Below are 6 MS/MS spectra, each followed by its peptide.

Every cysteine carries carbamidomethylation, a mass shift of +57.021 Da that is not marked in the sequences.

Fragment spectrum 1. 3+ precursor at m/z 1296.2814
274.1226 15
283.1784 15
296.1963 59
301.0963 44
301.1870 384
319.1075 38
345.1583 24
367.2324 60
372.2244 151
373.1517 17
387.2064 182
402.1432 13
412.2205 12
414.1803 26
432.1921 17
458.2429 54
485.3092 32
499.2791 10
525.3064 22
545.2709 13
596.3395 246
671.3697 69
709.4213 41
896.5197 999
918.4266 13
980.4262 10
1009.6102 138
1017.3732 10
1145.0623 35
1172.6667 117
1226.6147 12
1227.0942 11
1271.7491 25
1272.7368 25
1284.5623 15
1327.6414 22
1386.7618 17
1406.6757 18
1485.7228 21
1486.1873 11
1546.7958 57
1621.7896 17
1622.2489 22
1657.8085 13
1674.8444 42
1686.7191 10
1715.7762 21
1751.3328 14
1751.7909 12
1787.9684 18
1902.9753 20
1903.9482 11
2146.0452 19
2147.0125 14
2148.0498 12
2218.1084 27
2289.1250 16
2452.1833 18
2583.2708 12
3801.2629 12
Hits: {"IICASTGNTSASAAMYAANEDIQCDVYIPKGEIAPGK": "98%"}
Modified residues: only the fixed ones | Formula: C165H264N44O58S3 | Mass error: +0.0 ppm | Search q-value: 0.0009 | Measured neutral mass: 3885.822 Da
Fragment matches: 301.1870 is y3, 372.2244 is y4, 485.3092 is y5, 671.3697 is y7, 896.5197 is y9, 1009.6102 is y10, 1172.6667 is y11, 1271.7491 is y12, 1386.7618 is y13, 1546.7958 is y14, 1674.8444 is y15, 1902.9753 is y17, 2146.0452 is y19, 387.2064 is b3, 458.2429 is b4, 545.2709 is b5, 918.4266 is b9, 283.1784 is y3-H2O, 596.3395 is y6-H2O, 1657.8085 is y15-NH3, 274.1226 is int(IC), 301.0963 is int(CAS-H2O), 319.1075 is int(CAS), 345.1583 is int(ICA), 412.2205 is int(PKGE), 432.1921 is int(ICAS), 525.3064 is int(PKGEI)

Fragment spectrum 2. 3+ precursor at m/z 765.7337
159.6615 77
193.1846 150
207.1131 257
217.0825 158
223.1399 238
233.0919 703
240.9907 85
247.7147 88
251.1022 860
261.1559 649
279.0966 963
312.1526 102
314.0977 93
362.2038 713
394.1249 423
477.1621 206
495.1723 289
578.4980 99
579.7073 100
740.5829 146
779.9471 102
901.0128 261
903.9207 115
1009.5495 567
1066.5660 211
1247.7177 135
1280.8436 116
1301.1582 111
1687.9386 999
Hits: {"YDDTIETQLRPLVEFLTNK": "90%"}
Modified residues: none | Formula: C103H163N25O34 | Mass error: -0.1 ppm | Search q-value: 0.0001 | Measured neutral mass: 2294.179 Da
Fragment matches: 261.1559 is y2, 362.2038 is y3, 779.9471 is y13^2+, 1687.9386 is y14, 901.0128 is y15^2+, 1066.5660 is y18^2+, 279.0966 is b2, 394.1249 is b3, 495.1723 is b4, 477.1621 is b4-H2O, 251.1022 is a2, 217.0825 is int(DT)

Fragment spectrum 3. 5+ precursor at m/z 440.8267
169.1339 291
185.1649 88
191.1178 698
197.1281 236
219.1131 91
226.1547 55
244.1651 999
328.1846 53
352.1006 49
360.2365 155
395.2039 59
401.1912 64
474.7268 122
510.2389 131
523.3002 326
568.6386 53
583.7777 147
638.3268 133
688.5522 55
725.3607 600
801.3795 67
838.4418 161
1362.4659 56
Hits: {"AFANNHHLNFPVLSDYGRK": "90%"}
Modified residues: none | Formula: C100H146N30O27 | Mass error: -0.1 ppm | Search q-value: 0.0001 | Measured neutral mass: 2199.097 Da
Fragment matches: 360.2365 is y3, 523.3002 is y4, 638.3268 is y5, 725.3607 is y6, 838.4418 is y7, 219.1131 is b2, 510.2389 is b9^2+, 583.7777 is b10^2+, 191.1178 is a2, 169.1339 is int(PV-CO), 197.1281 is int(PV)

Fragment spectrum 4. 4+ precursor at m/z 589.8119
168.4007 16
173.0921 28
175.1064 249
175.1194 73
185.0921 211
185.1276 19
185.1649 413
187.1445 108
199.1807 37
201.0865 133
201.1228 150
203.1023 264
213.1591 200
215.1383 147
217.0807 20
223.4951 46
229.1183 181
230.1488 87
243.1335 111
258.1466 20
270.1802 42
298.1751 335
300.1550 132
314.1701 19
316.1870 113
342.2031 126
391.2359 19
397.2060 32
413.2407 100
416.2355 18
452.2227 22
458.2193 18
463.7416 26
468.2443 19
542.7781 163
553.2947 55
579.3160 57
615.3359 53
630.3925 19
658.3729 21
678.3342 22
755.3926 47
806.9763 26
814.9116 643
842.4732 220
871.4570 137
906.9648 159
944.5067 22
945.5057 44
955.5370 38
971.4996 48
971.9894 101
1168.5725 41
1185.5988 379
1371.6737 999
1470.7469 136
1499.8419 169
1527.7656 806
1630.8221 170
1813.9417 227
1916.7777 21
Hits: {"TTLVEAITGVWTSAHSEELRR": "99%"}
Modified residues: none | Formula: C102H166N30O34 | Mass error: +0.1 ppm | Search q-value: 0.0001 | Measured neutral mass: 2355.218 Da
Fragment matches: 175.1194 is y1, 463.7416 is y7^2+, 542.7781 is y9^2+, 1185.5988 is y10, 1371.6737 is y11, 1470.7469 is y12, 1527.7656 is y13, 814.9116 is y14^2+, 871.4570 is y15^2+, 906.9648 is y16^2+, 971.4996 is y17^2+, 203.1023 is b2, 316.1870 is b3, 615.3359 is b6, 1168.5725 is y10-NH3, 185.0921 is b2-H2O, 298.1751 is b3-H2O, 175.1064 is a2, 173.0921 is int(EA-CO), 185.1276 is int(AI), 185.1649 is int(LV-CO), 187.1445 is int(TL-CO), 201.0865 is int(EA), 201.1228 is int(VE-CO), 213.1591 is int(LV), 215.1383 is int(TL), 217.0807 is int(SE), 229.1183 is int(VE), 243.1335 is int(EL), 258.1466 is int(TGV), 300.1550 is int(VEA), 314.1701 is int(EAI), 342.2031 is int(LVE), 413.2407 is int(LVEA)

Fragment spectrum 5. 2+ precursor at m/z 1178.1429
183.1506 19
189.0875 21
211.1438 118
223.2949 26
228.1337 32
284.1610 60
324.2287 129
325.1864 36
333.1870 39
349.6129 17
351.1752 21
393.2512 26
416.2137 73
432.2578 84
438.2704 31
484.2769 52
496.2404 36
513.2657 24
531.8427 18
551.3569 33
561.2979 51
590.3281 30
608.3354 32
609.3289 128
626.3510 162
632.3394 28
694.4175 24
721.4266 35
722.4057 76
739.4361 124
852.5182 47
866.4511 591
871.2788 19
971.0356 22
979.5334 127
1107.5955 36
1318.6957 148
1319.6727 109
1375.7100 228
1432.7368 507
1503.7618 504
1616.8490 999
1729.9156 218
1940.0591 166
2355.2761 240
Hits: {"STLNPLIIAGGPNGALPHAEVTGR": "99%"}
Modified residues: none | Formula: C103H171N31O32 | Mass error: +0.3 ppm | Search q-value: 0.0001 | Measured neutral mass: 2354.271 Da
Fragment matches: 333.1870 is y3, 432.2578 is y4, 561.2979 is y5, 632.3394 is y6, 866.4511 is y8, 979.5334 is y9, 1107.5955 is y11, 1318.6957 is y13, 1375.7100 is y14, 1432.7368 is y15, 1503.7618 is y16, 1616.8490 is y17, 1729.9156 is y18, 1940.0591 is y20, 189.0875 is b2, 416.2137 is b4, 513.2657 is b5, 626.3510 is b6, 739.4361 is b7, 852.5182 is b8, 284.1610 is b3-H2O, 496.2404 is b5-NH3, 608.3354 is b6-H2O, 609.3289 is b6-NH3, 721.4266 is b7-H2O, 722.4057 is b7-NH3, 2355.2761 is precursor, 183.1506 is int(PL-CO), 211.1438 is int(PL), 228.1337 is int(LN), 324.2287 is int(PLI), 325.1864 is int(LNP), 438.2704 is int(LNPL)

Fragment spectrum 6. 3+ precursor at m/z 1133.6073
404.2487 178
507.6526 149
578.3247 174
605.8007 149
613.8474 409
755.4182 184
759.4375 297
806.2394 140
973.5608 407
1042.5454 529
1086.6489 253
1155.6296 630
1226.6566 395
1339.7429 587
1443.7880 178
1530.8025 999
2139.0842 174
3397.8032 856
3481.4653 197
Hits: {"RELSVGISEAIALADETLSNNEITINQLKEK": "90%"}
Modified residues: none | Formula: C145H248N40O53 | Mass error: +1.8 ppm | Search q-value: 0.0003 | Measured neutral mass: 3397.800 Da
Fragment matches: 404.2487 is y3, 759.4375 is y6, 973.5608 is y8, 1086.6489 is y9, 1443.7880 is y12, 1530.8025 is y13, 1042.5454 is b10, 1155.6296 is b11, 578.3247 is b11^2+, 1226.6566 is b12, 613.8474 is b12^2+, 1339.7429 is b13

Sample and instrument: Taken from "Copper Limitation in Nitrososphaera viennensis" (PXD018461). Biological source: Nitrososphaera viennensis EN76. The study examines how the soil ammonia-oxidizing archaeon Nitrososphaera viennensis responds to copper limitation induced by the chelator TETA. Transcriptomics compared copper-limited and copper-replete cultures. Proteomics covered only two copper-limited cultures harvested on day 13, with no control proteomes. Cleavage enzyme: trypsin. Instrument: Q Exactive Plus. Peaks come from MaxQuant's processed lists, in which most multiply charged fragments are given as 1+.